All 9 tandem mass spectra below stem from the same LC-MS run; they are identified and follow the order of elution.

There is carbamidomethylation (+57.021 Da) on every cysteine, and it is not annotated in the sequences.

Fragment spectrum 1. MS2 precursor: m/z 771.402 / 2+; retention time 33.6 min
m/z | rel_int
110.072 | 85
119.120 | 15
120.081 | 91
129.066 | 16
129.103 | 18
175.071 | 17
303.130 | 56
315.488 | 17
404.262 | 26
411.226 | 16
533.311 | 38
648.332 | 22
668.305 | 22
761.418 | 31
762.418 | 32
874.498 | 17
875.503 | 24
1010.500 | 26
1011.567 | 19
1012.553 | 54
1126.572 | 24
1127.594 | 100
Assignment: SSQIDHLLDETRK (confidence 99%)
Fragment ions:
y3 +TRK: 404.262
y4 +E: 533.311
y5 +D: 648.332
y6 +L: 761.418
y7 +L: 874.498
y8 +H: 1011.567
y9 +D: 1126.572
b2 +SS: 175.071
b3 +Q: 303.130
b6 +IDH: 668.305
y1-H2O: 129.103
immonium H: 110.072

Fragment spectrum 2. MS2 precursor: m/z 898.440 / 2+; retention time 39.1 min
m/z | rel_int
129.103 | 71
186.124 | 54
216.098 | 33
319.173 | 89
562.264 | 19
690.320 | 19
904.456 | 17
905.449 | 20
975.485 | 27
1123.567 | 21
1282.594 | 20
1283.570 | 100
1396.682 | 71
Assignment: NTGKLCFATLQAGDGSR (confidence 90%)
Fragment ions:
y3 +GSR: 319.173
y6 +AGD: 562.264
y7 +Q: 690.320
y9 +TL: 904.456
y10 +A: 975.485
y12 +CF: 1282.594
b2 +NT: 216.098

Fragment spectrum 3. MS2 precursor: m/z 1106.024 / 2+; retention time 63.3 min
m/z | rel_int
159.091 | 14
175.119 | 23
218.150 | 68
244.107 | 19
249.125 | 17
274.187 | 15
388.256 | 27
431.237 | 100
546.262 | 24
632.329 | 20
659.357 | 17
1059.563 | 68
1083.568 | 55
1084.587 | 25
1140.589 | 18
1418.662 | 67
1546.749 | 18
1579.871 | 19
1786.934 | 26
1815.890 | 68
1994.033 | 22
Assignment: TFM[Oxidation]PTAKDEDWTLIDAGQR (confidence 99%)
Fragment ions:
y1 +R: 175.119
y4 +AGQ: 431.237
y5 +D: 546.262
y6 +I: 659.357
y9 +WTL: 1059.563
y12 +DED: 1418.662
y13 +K: 1546.749
y16 +PTA: 1815.890
b2 +TF: 249.125
immonium W: 159.091

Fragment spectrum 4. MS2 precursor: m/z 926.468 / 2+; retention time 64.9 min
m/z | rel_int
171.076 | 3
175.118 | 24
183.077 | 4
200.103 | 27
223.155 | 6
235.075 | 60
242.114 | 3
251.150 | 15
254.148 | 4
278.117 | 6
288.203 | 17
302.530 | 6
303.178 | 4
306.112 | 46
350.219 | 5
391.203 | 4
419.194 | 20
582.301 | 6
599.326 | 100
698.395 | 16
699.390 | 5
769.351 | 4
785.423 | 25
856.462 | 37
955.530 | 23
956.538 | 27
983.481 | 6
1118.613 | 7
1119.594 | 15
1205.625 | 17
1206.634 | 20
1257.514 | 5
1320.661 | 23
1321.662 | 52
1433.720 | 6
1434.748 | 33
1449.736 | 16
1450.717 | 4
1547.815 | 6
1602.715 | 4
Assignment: M[Oxidation]SALLDSYVASVPAQQR (confidence 99%)
Fragment ions:
y1 +R: 175.118
y2 +Q: 303.178
y5 +PAQ: 599.326
y6 +V: 698.395
y7 +S: 785.423
y8 +A: 856.462
y9 +V: 955.530
y11 +SY: 1205.625
y12 +D: 1320.661
y13 +L: 1433.720
b2 +M[Oxidation]S: 235.075
b3 +A: 306.112
b4 +L: 419.194
y5-NH3: 582.301
b2-CH4SO: 171.076
b3-CH4SO: 242.114
a3: 278.117
a4: 391.203
internal-AQ: 200.103
y9 iso1: 956.538
y11 iso1: 1206.634

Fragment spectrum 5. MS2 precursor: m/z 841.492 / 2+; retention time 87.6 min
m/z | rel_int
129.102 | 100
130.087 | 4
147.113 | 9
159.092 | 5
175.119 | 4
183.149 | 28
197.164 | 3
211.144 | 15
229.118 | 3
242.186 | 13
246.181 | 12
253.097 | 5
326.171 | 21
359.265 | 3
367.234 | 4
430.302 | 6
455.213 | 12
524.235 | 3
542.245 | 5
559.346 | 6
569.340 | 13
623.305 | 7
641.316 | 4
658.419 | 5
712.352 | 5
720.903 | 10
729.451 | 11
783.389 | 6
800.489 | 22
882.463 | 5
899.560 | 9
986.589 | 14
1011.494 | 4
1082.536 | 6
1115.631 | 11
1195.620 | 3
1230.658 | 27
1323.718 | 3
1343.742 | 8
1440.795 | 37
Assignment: LKPLDESVAAVEAIVK (confidence 99%)
Fragment ions:
y1 +K: 147.113
y2 +V: 246.181
y3 +I: 359.265
y4 +A: 430.302
y5 +E: 559.346
y6 +V: 658.419
y7 +A: 729.451
y8 +A: 800.489
y9 +V: 899.560
y10 +S: 986.589
y11 +E: 1115.631
y12 +D: 1230.658
y13 +L: 1343.742
y14 +P: 1440.795
y14++: 720.903
b2 +LK: 242.186
b13: 1323.718
y1-H2O: 129.102
y1-NH3: 130.087
internal-PL-CO: 183.149
internal-PL: 211.144
internal-LD: 229.118
internal-PLD: 326.171
internal-PLDE: 455.213
internal-PLDES: 542.245
internal-PLDESV: 641.316

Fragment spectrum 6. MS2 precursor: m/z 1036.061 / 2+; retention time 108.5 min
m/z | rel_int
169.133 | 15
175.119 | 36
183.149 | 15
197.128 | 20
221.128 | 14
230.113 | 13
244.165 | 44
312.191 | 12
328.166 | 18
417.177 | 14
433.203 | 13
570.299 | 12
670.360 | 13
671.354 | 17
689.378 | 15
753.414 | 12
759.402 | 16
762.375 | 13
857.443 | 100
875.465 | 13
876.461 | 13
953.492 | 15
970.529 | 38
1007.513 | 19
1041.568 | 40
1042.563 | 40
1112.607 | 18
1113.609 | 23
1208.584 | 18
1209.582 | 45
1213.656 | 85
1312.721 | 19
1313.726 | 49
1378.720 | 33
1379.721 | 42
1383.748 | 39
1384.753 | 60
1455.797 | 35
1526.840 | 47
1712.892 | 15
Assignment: SPFTLAAAVTAALPGAEVTGAR (confidence 90%)
Fragment ions:
y1 +R: 175.119
y9: 857.443
y10 +L: 970.529
y11 +A: 1041.568
y12 +A: 1112.607
y13 +T: 1213.656
y14 +V: 1312.721
y15 +A: 1383.748
b4: 433.203
b8: 759.402
y10-NH3: 953.492
b7-H2O: 670.360
internal-TGA: 230.113
y11 iso1: 1042.563
y12 iso1: 1113.609
y15 iso1: 1384.753

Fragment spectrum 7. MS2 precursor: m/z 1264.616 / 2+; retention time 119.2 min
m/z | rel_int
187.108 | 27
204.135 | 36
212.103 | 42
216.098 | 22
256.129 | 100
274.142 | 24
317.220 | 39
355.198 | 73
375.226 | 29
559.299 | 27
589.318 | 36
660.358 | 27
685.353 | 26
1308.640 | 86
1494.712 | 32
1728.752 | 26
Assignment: VSSVVSQLSM[Oxidation]WSFDEAVADVVEK (confidence 90%)
Fragment ions:
y3 +VEK: 375.226
y5 +DV: 589.318
y6 +A: 660.358
y12: 1308.640
y13 +W: 1494.712
y15 +SM[Oxidation]: 1728.752
b2 +VS: 187.108
b3 +S: 274.142
b6 +VVS: 559.299
b3-H2O: 256.129
b4-H2O: 355.198
internal-SQ: 216.098

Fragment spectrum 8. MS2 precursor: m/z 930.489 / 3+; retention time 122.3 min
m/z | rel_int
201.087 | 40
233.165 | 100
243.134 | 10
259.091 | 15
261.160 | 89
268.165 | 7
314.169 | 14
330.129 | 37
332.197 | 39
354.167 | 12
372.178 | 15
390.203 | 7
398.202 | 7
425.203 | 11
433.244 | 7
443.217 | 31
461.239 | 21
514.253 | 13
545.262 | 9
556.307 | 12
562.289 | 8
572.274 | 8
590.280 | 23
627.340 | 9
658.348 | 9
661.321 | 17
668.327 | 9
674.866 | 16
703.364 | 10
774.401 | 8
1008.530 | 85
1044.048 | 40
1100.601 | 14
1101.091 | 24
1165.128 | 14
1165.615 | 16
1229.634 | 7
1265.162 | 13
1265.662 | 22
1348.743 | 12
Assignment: FLAEELAPVAGEVDAVGRELYALNSR (confidence 90%)
Fragment ions:
y12: 1348.743
y12++: 674.866
y19++: 1008.530
y20++ +A: 1044.048
y21++ +L: 1100.601
y22++ +E: 1165.128
y23++ +E: 1229.634
y24++ +A: 1265.162
b2 +FL: 261.160
b3 +A: 332.197
b4 +E: 461.239
b5 +E: 590.280
b6 +L: 703.364
b7 +A: 774.401
b5-H2O: 572.274
a2: 233.165
a4: 433.244
a5: 562.289
internal-AE: 201.087
internal-EL: 243.134
internal-EE: 259.091
internal-APV: 268.165
internal-LAE: 314.169
internal-AEE: 330.129
internal-EEL-H2O: 354.167
internal-EEL: 372.178
internal-LAEE: 443.217
y24++ iso1: 1265.662

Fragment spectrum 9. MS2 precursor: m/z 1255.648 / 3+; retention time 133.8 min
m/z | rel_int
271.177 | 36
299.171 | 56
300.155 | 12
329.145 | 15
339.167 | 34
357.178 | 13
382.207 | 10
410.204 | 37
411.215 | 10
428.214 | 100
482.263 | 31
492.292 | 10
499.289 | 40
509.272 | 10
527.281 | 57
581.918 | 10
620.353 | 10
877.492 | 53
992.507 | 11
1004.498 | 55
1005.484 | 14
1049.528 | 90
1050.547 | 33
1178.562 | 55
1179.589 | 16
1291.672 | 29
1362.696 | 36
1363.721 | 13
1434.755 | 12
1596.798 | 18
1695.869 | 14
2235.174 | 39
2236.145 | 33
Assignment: GAAVEVPSPSWLAQHPTLDIVYAALEGDSAVQAFVR (confidence 90%)
Fragment ions:
y4: 492.292
y5 +Q: 620.353
y8 +SAV: 877.492
y9 +D: 992.507
y10 +G: 1049.528
y11 +E: 1178.562
y12 +L: 1291.672
y13 +A: 1362.696
y15 +YA: 1596.798
y16 +V: 1695.869
y21: 2235.174
b4: 299.171
b5 +E: 428.214
b6 +V: 527.281
b5-H2O: 410.204
b6-H2O: 509.272
a4: 271.177
a6: 499.289
internal-AVE: 300.155

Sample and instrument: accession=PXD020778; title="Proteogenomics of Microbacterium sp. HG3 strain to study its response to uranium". Organism(s): Microbacterium sp. Sample conditions: strain: HG3. Protein digestion was performed with trypsin. MS used: Q Exactive HF.